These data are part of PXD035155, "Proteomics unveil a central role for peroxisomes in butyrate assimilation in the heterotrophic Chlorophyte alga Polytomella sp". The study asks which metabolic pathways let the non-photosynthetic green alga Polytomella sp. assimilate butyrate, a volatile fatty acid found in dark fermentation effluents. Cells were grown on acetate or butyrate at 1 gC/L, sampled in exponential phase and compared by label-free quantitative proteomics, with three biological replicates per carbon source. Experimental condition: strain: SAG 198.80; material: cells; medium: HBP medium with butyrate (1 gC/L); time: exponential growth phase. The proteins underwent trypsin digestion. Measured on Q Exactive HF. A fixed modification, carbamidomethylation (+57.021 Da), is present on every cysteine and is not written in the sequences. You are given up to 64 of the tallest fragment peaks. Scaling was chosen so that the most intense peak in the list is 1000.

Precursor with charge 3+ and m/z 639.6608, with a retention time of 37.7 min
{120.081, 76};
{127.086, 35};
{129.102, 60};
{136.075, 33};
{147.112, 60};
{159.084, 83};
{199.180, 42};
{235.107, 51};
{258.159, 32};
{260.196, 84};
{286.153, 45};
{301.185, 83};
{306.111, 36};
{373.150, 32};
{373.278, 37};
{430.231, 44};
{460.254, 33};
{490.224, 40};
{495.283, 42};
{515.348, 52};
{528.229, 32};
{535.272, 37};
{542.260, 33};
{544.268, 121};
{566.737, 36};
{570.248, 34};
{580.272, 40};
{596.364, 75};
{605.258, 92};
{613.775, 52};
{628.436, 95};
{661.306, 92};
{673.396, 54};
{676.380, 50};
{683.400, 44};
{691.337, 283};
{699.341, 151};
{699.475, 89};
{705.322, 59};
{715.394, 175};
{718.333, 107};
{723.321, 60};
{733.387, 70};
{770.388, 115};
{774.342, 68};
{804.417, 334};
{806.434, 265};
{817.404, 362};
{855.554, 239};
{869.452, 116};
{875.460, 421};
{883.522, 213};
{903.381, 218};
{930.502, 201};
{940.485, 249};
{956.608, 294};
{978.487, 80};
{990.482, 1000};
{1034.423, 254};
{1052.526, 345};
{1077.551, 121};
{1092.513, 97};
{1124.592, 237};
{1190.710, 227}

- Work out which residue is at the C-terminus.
  K, that is, lysine.

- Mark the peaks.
  147.112: y1, 260.196: y2, 373.278: y3, 515.348: y5, 628.436: y6, 699.475: y7, 855.554: y9, 956.608: y10, 1190.710: y12, 806.434: y15^2, 306.111: b3, 129.102: y1-H2O, 120.081: imm(F)

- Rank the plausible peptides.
  TGM(+15.99)FNCPHTGVALAALLK
Confidence in the match: confident, 99%
Could also be: nothing close

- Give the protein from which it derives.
  threonine synthase (PPAR00522_LOCUS4653, A0A7S0UUJ2, Polytomella parva), residues 153 to 170.

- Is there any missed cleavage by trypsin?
  None present.

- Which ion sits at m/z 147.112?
  The annotation at m/z 147.112 is y1, which stands for the last residue (K), charge 1+.